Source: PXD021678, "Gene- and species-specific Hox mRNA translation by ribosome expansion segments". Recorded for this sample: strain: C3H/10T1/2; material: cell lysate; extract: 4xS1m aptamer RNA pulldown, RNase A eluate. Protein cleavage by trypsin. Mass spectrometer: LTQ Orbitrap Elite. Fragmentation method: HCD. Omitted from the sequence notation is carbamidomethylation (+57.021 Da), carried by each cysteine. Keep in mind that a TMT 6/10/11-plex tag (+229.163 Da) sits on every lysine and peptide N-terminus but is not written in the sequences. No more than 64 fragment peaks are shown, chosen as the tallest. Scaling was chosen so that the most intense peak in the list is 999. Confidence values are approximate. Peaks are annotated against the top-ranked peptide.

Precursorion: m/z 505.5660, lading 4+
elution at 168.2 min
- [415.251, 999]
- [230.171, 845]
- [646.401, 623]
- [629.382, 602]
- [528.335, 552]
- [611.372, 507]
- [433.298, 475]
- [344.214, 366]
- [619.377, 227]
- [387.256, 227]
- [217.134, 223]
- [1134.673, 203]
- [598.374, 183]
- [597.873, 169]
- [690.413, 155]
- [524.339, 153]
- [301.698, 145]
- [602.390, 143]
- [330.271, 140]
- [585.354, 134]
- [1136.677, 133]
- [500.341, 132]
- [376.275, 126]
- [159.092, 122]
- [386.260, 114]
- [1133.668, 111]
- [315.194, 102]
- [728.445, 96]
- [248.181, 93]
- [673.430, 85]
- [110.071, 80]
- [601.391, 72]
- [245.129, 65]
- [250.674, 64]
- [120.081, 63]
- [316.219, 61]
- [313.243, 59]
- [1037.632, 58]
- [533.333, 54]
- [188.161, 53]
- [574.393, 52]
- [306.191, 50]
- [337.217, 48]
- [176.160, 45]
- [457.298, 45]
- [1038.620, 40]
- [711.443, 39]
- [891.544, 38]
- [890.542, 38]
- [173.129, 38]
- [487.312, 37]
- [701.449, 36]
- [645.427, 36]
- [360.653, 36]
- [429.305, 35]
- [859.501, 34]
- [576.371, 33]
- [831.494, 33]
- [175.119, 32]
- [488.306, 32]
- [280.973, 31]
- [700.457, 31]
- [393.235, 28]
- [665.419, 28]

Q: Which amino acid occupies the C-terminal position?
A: Lysine, symbol K.

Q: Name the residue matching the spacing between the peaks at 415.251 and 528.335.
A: For a gap of 113.084, the match is leucine or isoleucine (L/I), with residue mass 113.084.

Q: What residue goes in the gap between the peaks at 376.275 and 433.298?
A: A residue mass of 57.021, that of glycine (G), matches the observed gap of 57.023.

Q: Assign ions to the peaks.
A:
  376.275 y1 +K
  433.298 y2 +G
  619.377 y3 +W
  690.413 y4 +A
  524.339 y5++ +K
  597.873 y6++ +F
  646.401 y7++ +P
  344.214 b1 +N
  415.251 b2 +A
  528.335 b3 +I
  629.382 b4 +T
  728.445 b5 +V
  665.419 b8++ +PFK
  611.372 b4-H2O
  316.219 a1
  387.256 a2
  500.341 a3
  601.391 a4
  700.457 a5
  217.134 internal-PF-CO
  245.129 internal-PF
  429.305 internal-KA
  576.371 internal-FKA
  602.390 internal-PFK
  859.501 internal-PFKAW
  120.081 Imm-F
  159.092 Imm-W
  230.171 tag ion
  598.374 y6++ isotope

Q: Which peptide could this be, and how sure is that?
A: NAITVPFKAWGK
How sure: very strong, 99%

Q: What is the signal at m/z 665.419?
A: m/z: 665.419 | Ion: b8++ | Description: the first 8 residues (NAITVPFK), charge 2+

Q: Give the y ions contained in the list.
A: y1, y2, y3, y4, y5, y6 and y7.

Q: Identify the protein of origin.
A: Transcriptional regulator protein Pur-beta (Purb, O35295), residues 268 to 279.

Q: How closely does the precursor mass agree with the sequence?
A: The m/z should be 505.5644 in theory, so the error is +3.1 ppm.